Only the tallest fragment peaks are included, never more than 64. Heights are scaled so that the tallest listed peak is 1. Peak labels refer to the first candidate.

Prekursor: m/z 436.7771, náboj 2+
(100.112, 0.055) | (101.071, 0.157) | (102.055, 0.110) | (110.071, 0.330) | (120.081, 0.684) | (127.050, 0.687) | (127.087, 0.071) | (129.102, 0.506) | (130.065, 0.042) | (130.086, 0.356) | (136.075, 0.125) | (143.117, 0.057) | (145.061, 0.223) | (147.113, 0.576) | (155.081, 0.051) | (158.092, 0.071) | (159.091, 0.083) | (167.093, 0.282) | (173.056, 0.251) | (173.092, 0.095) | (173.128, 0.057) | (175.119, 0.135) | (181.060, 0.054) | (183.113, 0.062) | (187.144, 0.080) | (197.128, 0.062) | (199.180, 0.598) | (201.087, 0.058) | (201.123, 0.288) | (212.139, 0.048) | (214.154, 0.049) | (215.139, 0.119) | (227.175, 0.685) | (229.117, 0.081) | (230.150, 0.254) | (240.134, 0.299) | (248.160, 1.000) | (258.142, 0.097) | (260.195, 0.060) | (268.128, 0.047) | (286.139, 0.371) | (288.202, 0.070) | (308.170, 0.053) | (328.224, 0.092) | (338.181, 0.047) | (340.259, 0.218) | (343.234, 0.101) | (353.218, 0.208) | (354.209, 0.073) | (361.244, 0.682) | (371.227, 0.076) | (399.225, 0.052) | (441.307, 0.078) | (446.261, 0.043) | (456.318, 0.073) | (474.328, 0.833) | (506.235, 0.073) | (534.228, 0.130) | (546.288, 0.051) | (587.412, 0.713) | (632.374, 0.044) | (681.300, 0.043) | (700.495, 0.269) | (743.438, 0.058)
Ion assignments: 147.113 y1; 248.160 y2; 361.244 y3; 474.328 y4; 587.412 y5; 700.495 y6; 173.056 b2; 286.139 b3; 399.225 b4; 129.102 y1-H2O; 130.086 y1-NH3; 230.150 y2-H2O; 343.234 y3-H2O; 456.318 y4-H2O; 268.128 b3-H2O; 145.061 a2; 258.142 a3; 371.227 a4; 187.144 internal LT-CO; 197.128 internal LT-H2O; 199.180 internal LL-CO; 201.123 internal DL-CO; 215.139 internal LT; 227.175 internal LL; 229.117 internal DL; 328.224 internal ILT; 340.259 internal LLI; 441.307 internal LILT
Candidate peptides:
* GDLLILTK - 99%
Modifications: none
Explained intensity: 66%
Species: Mus musculus
Observed mass: 871.540 Da

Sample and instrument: Taxonomy: Mus musculus. This study looks for mouse intestinal crypt proteins that bind the circular RNA circDmbt1. Crypt protein extracts were pulled down with a biotin-labelled circDmbt1 probe or a control probe and analysed by mass spectrometry. Conditions of this sample: material: intestinal crypt protein extract; treatment: circDmbt1 RNA probe pull-down; extract: biotin RNA probe pull-down eluate. Enzyme used for proteolysis: trypsin. Fragmentation: HCD; instrument: Q Exactive.